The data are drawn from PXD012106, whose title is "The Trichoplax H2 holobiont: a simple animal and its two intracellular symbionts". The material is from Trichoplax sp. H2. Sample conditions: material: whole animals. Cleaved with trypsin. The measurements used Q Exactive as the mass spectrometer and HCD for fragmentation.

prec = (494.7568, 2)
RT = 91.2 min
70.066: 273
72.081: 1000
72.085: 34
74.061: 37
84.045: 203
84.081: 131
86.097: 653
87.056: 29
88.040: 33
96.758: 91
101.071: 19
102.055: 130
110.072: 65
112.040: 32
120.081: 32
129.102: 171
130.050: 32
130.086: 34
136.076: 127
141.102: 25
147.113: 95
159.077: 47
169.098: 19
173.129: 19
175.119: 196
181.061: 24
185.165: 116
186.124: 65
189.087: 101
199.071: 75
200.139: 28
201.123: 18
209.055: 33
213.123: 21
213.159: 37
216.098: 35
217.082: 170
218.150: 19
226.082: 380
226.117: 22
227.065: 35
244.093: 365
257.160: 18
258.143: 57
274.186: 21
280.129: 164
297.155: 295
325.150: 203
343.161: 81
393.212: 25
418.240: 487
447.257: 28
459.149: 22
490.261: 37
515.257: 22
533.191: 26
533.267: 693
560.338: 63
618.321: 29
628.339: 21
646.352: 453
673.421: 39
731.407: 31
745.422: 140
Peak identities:
ion	m/z
y1	175.119
y2	274.186
y4	418.240
y5	533.267
y6	646.352
y7	745.422
b2	244.093
b3	343.161
y2-NH3	257.160
y5-H2O	515.257
y6-H2O	628.339
b2-H2O	226.082
b2-NH3	227.065
b3-H2O	325.150
a1	102.055
a2	216.098
internal VL-CO	185.165
internal VL	213.159
immonium V	72.081
immonium E-H2O	84.045
immonium L/I	86.097
immonium N	87.056
immonium D	88.040
Sequence: ENVLDGSVR
Probability correct: 99%
Formula: C40H69N13O16
Calculated mass: 987.4985 Da
Precursor error: +0.5 ppm
Share of listed intensity explained: 67%
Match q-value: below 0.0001
Source protein: Death domain-containing protein (TRIADDRAFT_24276, B3RVS2)
Observed mass: 987.499 Da